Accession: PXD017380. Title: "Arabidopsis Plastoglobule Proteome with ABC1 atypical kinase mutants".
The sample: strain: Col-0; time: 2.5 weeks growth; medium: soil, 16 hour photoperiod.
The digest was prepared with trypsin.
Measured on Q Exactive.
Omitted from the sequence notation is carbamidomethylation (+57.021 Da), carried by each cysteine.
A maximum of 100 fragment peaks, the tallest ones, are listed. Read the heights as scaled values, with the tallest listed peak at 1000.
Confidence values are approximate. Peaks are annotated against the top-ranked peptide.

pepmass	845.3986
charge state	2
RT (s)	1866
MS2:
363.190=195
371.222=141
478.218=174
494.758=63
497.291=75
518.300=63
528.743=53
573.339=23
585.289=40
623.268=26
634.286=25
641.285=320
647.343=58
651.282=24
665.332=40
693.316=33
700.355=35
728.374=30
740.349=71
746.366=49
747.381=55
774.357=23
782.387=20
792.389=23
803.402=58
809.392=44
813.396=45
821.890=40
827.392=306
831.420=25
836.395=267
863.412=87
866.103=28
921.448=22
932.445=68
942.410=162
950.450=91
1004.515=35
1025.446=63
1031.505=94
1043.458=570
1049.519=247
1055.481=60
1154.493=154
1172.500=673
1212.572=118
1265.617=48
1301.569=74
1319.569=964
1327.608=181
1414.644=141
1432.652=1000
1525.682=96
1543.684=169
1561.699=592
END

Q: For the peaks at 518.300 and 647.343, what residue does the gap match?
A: Spacing 129.043 -> glutamate (E), residue mass 129.043.

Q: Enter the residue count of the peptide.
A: Its length is 14 residues.

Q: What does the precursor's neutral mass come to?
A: Taking the proton mass 1.00728 off the m/z and then multiplying by 2 gives 1688.783 Da.

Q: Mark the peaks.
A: 363.190: y3, 478.218: y4, 641.285: y5, 740.349: y6, 942.410: y8, 1043.458: y9, 1172.500: y10, 1319.569: y11, 1432.652: y12, 1561.699: y13, 518.300: b4, 647.343: b5, 863.412: b7, 950.450: b8, 1049.519: b9, 1327.608: b11, 1414.644: b12, 1543.684: b13, 623.268: y5-H2O, 1025.446: y9-H2O, 1154.493: y10-H2O, 1301.569: y11-H2O, 651.282: y11-H2O++, 932.445: b8-H2O, 1031.505: b9-H2O, 1525.682: b13-H2O, 836.395: prec-H2O++

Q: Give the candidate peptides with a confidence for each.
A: KELFETDSVYDSEK (confidence 0.99)

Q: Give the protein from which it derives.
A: Chaperonin 60 subunit alpha 1, chloroplastic (CPN60A1, P21238), residues 395 to 408; it is shared, with other genes numbering 1.